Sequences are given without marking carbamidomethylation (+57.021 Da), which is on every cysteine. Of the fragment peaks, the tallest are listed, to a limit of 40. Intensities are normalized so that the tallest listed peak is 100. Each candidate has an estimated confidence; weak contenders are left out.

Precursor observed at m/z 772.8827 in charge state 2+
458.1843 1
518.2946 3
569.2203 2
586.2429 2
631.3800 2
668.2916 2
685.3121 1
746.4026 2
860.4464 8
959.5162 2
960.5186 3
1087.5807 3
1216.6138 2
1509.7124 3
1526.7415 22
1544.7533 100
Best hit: QAEEQVNDLK(+86.04)ER - 90%
Intensity explained: 83%
Bond coverage: 7 of 11
Organism: Mus musculus
Residues the ladder does not order: Q1-E3, K10-R12
Ion assignments: {"458.1843": "b4", "518.2946": "y3", "569.2203": "b5-17", "586.2429": "b5", "631.3800": "y4", "668.2916": "b6-17", "685.3121": "b6", "746.4026": "y5", "860.4464": "y6", "959.5162": "y7", "1087.5807": "y8", "1216.6138": "y9", "1544.7533": "parent"}

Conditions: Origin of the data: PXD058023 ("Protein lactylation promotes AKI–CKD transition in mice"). The sample under study is from Mus musculus. Experimental condition: material: kidney. The proteins underwent trypsin digestion. Data acquired on timsTOF Pro. Multiply charged fragments may be listed at their singly charged m/z, since the data were charge-deconvoluted.